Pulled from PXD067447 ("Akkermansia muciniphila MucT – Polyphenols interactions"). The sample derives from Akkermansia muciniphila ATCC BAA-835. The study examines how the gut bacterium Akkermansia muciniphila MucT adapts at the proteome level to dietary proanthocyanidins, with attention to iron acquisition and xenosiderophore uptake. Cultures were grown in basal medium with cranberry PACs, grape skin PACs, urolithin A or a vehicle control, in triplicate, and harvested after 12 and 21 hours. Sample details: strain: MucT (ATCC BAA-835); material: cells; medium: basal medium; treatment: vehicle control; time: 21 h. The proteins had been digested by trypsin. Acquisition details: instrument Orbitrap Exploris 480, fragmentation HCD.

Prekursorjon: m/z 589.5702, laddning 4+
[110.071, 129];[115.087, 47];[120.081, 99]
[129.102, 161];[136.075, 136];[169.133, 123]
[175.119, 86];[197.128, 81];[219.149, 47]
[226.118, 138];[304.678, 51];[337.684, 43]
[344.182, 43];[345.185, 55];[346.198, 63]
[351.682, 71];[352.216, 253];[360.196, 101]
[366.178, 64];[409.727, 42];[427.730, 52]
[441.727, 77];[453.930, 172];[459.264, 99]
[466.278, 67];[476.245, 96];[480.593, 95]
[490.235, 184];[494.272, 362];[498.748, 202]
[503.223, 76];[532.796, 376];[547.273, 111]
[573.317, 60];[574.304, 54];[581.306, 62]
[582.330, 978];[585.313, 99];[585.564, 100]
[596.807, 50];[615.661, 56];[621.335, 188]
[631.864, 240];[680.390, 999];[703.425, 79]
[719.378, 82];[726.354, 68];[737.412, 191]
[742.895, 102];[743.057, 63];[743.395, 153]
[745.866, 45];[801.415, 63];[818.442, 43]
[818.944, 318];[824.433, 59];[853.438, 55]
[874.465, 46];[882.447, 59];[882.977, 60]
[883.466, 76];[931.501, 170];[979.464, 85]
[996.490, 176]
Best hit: KDIHPQYNPVVFVDITTGRR (near certain)
Error: +0.9 ppm
Matched intensity: 86%
Cleavages seen: 14 of 19
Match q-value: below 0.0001
Species: Akkermansia muciniphila
Order taken from the database: D2-H4, T16-R19
Annotation:
[110.071, 129] imm(H);[115.087, 47] ?;[120.081, 99] imm(F)
[129.102, 161] ?;[136.075, 136] imm(Y);[169.133, 123] PV-CO internal
[175.119, 86] y1;[197.128, 81] PV internal;[219.149, 47] ?
[226.118, 138] b2-H2O;[304.678, 51] ?;[337.684, 43] ?
[344.182, 43] ?;[345.185, 55] ?;[346.198, 63] ?
[351.682, 71] b6-NH3++;[352.216, 253] y6++;[360.196, 101] b6++
[366.178, 64] DIH internal;[409.727, 42] y7++;[427.730, 52] ?
[441.727, 77] b7++;[453.930, 172] y12+++;[459.264, 99] y8++
[466.278, 67] a4;[476.245, 96] ?;[480.593, 95] ?
[490.235, 184] b8-NH3++;[494.272, 362] b4;[498.748, 202] b8++
[503.223, 76] PQYN internal;[532.796, 376] y9++;[547.273, 111] b9++
[573.317, 60] b5-H2O;[574.304, 54] b5-NH3;[581.306, 62] ?
[582.330, 978] y10++;[585.313, 99] precursor-NH3++++;[585.564, 100] precursor-NH3++++ isotope
[596.807, 50] b10++;[615.661, 56] ?;[621.335, 188] y16+++
[631.864, 240] y11++;[680.390, 999] y12++;[703.425, 79] y6
[719.378, 82] b6;[726.354, 68] ?;[737.412, 191] y13++
[742.895, 102] ?;[743.057, 63] y19+++;[743.395, 153] y19+++ isotope
[745.866, 45] ?;[801.415, 63] y7-NH3;[818.442, 43] y7
[818.944, 318] y14++;[824.433, 59] ?;[853.438, 55] ?
[874.465, 46] b15-H2O++;[882.447, 59] b7;[882.977, 60] y15++
[883.466, 76] b15++;[931.501, 170] y16++;[979.464, 85] b8-NH3
[996.490, 176] b8